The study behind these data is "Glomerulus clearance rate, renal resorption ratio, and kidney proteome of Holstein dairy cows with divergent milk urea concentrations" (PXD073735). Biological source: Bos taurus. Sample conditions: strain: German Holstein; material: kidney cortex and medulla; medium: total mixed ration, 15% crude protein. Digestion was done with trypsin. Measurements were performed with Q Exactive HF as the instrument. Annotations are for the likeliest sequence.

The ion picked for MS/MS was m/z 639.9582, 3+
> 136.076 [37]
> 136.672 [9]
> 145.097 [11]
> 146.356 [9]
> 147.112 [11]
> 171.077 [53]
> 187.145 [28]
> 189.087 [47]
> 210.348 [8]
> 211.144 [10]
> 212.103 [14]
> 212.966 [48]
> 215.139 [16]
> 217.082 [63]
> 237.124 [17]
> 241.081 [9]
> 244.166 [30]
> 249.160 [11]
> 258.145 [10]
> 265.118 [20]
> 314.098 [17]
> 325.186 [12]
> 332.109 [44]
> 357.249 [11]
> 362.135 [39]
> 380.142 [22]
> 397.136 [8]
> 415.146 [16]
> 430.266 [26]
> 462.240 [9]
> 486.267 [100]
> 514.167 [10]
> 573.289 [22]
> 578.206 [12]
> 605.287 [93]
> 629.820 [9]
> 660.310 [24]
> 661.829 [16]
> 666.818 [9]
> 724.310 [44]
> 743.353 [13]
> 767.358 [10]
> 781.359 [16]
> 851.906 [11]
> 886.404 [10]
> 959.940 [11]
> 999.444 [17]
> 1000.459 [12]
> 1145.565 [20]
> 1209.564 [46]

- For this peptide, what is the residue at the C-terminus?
  Lysine, i.e. K.

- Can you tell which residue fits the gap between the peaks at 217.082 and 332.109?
  Between the peaks lies a gap of 115.027, matching aspartate (D), for which the residue mass is 115.027.

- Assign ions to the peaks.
  y1 +K: 147.112
y4 +PNQ: 486.267
y8: 999.444
y10 +PL: 1209.564
y10(2+): 605.287
y11(2+) +I: 661.829
y12(2+) +Y: 743.353
b2 +TD: 217.082
b3 +D: 332.109
y2-NH3: 258.145
y10-CH4SO: 1145.565
y10-CH4SO(2+): 573.289
b3-H2O: 314.098
b4-H2O: 415.146
b5-H2O: 578.206
a2: 189.087
internal IP: 211.144
internal PN: 212.103
internal TY-CO: 237.124
internal TY: 265.118
internal PLN: 325.186
internal PLNHM[Oxidation]D: 724.310
Y immonium: 136.076

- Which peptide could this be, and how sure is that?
    TDDTYIPLNHM[Oxidation]DPNQK - 99%

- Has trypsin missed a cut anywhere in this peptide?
  Count: 0.

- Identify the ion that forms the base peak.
  m/z 486.267: y4, the last 4 residues (PNQK), charge 1+.